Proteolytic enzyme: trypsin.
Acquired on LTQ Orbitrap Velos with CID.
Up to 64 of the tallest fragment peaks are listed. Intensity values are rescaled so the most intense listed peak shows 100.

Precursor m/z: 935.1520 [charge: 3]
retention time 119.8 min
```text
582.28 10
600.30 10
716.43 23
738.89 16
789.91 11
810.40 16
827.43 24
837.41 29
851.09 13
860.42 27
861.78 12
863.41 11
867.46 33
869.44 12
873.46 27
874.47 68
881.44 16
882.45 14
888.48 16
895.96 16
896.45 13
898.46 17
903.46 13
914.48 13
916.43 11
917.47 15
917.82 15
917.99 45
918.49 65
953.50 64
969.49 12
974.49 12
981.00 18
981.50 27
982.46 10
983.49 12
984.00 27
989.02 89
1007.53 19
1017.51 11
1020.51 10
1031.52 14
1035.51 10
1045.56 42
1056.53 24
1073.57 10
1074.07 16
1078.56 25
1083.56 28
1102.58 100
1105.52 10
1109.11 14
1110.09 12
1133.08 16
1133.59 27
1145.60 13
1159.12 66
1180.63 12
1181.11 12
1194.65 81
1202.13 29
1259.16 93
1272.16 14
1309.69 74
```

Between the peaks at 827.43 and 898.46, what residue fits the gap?
A difference of 71.03 is observed; it matches alanine (A), residue mass 71.04.

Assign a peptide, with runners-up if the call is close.
NATEALNLAASGLTSMLKEGDEVLISR (secure)

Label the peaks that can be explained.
[(582.28, "b6-H2O"), (600.30, "b6"), (716.43, "y6"), (738.89, "y13 2+"), (810.40, "b8-NH3"), (827.43, "b8"), (873.46, "y25 3+"), (874.47, "y16 2+"), (881.44, "b9-NH3"), (888.48, "y8"), (898.46, "b9"), (917.99, "y17 2+"), (918.49, "y17 2+ iso1"), (953.50, "y18 2+"), (969.49, "b10"), (989.02, "y19 2+"), (1017.51, "y9"), (1035.51, "b21-H2O 2+"), (1045.56, "y20 2+"), (1056.53, "b11"), (1102.58, "y21 2+"), (1159.12, "y22 2+"), (1194.65, "y23 2+"), (1259.16, "y24 2+"), (1309.69, "y25 2+")]